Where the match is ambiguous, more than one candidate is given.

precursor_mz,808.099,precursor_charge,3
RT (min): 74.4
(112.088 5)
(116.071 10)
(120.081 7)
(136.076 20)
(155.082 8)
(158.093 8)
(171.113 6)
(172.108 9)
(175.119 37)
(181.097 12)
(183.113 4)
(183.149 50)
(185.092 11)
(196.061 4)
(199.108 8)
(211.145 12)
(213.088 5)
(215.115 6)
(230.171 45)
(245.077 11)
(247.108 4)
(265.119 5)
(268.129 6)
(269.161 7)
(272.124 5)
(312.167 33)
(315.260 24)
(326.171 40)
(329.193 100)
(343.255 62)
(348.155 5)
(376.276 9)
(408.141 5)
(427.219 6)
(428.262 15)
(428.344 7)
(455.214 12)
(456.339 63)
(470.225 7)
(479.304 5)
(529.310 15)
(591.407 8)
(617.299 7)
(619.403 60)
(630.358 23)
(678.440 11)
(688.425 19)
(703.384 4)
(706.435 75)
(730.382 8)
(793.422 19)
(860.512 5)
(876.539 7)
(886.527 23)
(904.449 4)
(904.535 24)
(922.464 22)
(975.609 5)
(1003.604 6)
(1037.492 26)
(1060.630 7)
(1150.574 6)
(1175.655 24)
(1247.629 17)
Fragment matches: 175.119 [y1]; 329.193 [y3]; 428.262 [y4]; 529.310 [y5]; 630.358 [y6]; 793.422 [y7]; 922.464 [y8]; 1037.492 [y9]; 1150.574 [y10]; 1247.629 [y11]; 343.255 [b1]; 456.339 [b2]; 619.403 [b3]; 706.435 [b4]; 904.535 [b6]; 1003.604 [b7]; 1060.630 [b8]; 1175.655 [b9]; 158.093 [y1-NH3]; 215.115 [y2-NH3]; 312.167 [y3-NH3]; 904.449 [y8-H2O]; 688.425 [b4-H2O]; 886.527 [b6-H2O]; 315.260 [a1]; 428.344 [a2]; 591.407 [a3]; 678.440 [a4]; 876.539 [a6]; 975.609 [a7]; 155.082 [internal PG]; 171.113 [internal PT-CO]; 181.097 [internal PT-H2O]; 183.149 [internal PI-CO]; 185.092 [internal SP]; 199.108 [internal PT]; 211.145 [internal PI]; 213.088 [internal DP]; 245.077 [internal DE]; 247.108 [internal YT-H2O]; 265.119 [internal YT]; 272.124 [internal VGD]; 326.171 [internal DPI]; 348.155 [internal YSP]; 408.141 [internal DEY]; 455.214 [internal PIDE]; 470.225 [internal PTVGD]; 112.088 [R-NH3 immonium]; 136.076 [Y immonium]; 230.171 [tag ion]
Best candidate: [+229.1629]-IIYSPTVGDPIDEYTTVPGR (confidence 99%)
Mods: a TMT 6/10/11-plex tag on the N-terminus
Formula: C107[13C]4H173N24[15N]O35
Theoretical neutral mass: 2421.2630 Da
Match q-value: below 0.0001
Protein: Collagen alpha-1(XII) chain (Col12a1, Q60847)
Position in protein: 2059-2078
Neutral mass: 2421.275 Da
Residues whose order the peaks leave open: P5-T6, P18-G19

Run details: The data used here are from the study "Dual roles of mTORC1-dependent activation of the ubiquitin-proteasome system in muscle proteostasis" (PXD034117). Organism: Mus musculus. Sample details: material: skeletal muscle. For digestion, trypsin was used. Measurements were performed with Q Exactive HF as the instrument.